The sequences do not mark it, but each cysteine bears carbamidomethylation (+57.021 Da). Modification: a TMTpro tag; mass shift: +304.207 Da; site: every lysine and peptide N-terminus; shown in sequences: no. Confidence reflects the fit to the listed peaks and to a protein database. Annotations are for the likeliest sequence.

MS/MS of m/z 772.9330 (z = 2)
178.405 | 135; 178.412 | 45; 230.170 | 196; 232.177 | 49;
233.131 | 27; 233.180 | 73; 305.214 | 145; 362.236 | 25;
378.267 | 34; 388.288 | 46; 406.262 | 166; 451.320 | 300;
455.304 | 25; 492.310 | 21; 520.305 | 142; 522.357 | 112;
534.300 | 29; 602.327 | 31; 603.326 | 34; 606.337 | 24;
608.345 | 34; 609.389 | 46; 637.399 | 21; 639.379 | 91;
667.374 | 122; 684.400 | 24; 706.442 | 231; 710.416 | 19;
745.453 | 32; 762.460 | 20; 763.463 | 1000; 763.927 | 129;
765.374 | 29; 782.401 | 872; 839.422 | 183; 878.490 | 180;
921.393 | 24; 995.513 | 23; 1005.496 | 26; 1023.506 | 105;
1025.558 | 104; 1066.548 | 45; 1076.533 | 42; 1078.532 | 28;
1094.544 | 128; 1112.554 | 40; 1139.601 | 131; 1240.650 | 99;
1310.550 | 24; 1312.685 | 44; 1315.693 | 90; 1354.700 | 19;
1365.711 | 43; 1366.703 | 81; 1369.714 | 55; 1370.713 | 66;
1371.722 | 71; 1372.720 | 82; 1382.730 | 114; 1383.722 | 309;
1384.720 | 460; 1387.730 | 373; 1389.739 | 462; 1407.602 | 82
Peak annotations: 451.32 y1 +K, 522.36 y2 +A, 609.39 y3 +S, 706.44 y4 +P, 763.46 y5 +G, 878.49 y6 +D, 1025.56 y7 +F, 1139.60 y8 +N, 406.26 b1 +T, 520.31 b2 +N, 667.37 b3 +F, 782.40 b4 +D, 839.42 b5 +G, 1023.51 b7 +PS, 1094.54 b8 +A, 745.45 y5-H2O, 765.37 b4-NH3, 1005.50 b7-H2O, 1076.53 b8-H2O, 378.27 a1, 492.31 a2, 639.38 a3, 995.51 a7, 1066.55 a8, 763.93 precursor-H2O++, 305.21 intact tag
Hits:
- TNFDGPSAK	near certain, 99%
Mods: only the fixed ones
Molecular formula: C56[13C]14H111N13[15N]4O21
Calculated monoisotopic mass: 1543.8492 Da
Precursor error: +1.5 ppm
Bonds covered: 8 of 8
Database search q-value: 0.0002
Species: Homo sapiens
Precursor neutral mass: 1543.851 Da

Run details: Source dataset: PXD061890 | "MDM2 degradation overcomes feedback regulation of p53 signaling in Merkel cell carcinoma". organism=Homo sapiens. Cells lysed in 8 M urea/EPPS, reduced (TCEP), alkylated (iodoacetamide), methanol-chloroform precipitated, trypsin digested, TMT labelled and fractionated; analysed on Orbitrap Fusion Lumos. Proteins were proteolysed with trypsin. Fragment spectra were generated by HCD and measured on Orbitrap Fusion Lumos.